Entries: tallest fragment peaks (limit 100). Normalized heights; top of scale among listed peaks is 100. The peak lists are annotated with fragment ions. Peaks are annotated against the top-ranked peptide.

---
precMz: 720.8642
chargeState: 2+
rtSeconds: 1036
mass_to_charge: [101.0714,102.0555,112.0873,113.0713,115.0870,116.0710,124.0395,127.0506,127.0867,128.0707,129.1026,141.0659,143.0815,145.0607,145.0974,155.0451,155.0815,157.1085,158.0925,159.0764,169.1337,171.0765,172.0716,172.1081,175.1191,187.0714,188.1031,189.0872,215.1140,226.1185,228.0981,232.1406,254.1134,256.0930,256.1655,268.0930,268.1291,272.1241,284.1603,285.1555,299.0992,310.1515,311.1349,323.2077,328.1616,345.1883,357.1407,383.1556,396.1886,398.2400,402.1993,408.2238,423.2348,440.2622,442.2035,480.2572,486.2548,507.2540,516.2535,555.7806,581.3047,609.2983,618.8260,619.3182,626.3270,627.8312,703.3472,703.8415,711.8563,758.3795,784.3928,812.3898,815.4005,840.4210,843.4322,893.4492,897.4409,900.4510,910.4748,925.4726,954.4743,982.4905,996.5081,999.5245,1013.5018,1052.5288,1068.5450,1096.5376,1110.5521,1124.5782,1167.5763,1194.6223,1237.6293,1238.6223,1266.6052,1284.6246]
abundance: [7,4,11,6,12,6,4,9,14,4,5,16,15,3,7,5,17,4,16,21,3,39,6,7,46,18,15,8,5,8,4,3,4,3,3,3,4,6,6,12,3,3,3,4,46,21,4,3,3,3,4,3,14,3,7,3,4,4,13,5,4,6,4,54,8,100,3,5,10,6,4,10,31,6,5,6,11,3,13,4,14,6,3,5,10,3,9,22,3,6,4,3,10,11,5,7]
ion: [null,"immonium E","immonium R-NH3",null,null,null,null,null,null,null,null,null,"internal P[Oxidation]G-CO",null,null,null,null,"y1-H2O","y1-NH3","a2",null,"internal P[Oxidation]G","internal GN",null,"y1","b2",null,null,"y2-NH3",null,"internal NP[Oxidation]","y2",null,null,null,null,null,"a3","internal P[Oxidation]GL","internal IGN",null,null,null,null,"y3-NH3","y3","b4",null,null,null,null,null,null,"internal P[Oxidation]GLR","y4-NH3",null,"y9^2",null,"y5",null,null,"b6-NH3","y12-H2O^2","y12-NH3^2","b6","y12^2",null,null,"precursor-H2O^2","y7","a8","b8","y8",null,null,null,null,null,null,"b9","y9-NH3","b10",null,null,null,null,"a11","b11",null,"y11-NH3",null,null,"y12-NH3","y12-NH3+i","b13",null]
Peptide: GEP[Oxidation]GLRGEIGNP[Oxidation]GR [75%]
Observed mass: 1439.714 Da

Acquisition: Sample source (organism): Homo sapiens. The sample: material: Achilles tendon; extract: fascicle (laser capture). Digestion enzyme: trypsin. The peptides were measured on Q Exactive.